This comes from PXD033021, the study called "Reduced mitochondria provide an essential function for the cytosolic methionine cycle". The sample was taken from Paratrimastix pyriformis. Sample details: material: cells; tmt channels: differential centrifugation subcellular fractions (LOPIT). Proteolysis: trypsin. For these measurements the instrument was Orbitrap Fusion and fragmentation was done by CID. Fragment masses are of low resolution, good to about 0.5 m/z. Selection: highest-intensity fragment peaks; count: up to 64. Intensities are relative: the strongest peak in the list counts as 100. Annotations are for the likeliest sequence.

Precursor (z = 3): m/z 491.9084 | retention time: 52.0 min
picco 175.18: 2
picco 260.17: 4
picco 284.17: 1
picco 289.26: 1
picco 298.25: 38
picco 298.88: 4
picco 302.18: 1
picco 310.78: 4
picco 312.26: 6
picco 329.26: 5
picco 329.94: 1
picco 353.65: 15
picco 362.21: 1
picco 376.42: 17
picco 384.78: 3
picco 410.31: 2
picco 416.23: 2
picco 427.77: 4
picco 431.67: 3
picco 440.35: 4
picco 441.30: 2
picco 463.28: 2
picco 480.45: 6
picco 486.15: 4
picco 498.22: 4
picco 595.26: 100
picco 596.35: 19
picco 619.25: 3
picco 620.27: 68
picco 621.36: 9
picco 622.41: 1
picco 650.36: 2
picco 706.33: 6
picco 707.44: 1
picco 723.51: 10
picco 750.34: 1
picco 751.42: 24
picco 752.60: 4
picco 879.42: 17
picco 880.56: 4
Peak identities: y1 (175.18), y2 (312.26), y4 (498.22), y5 (595.26), y5²⁺ (298.25), y7²⁺ (427.77), b3 (620.27), b4 (751.42), b4²⁺ (376.42), b5 (879.42), b5²⁺ (440.35), y6-NH3 (706.33), y6-NH3²⁺ or y6-H2O²⁺ (353.65), y6 or a4 (723.51), precursor-H2O³⁺ (486.15), y5 isotope (596.35), b3 isotope (621.36), y6-NH3 isotope (707.44), b4 isotope (752.60), b5 isotope (880.56)
Match: [TMT6plex]-FNEMQPGEHR (confidence 99%)
Modifications: a TMT 6/10/11-plex tag on the N-terminus
Elemental formula: C60[13C]4H97N18[15N]O19S
Calculated monoisotopic mass: 1472.7033 Da
Mass error: +0.0 ppm
Source protein: Lysine--tRNA ligase (PAPYR_3512, A0ABQ8UMQ7)
Protein positions: 122-131
Taxon: Paratrimastix pyriformis
Measured neutral mass: 1472.703 Da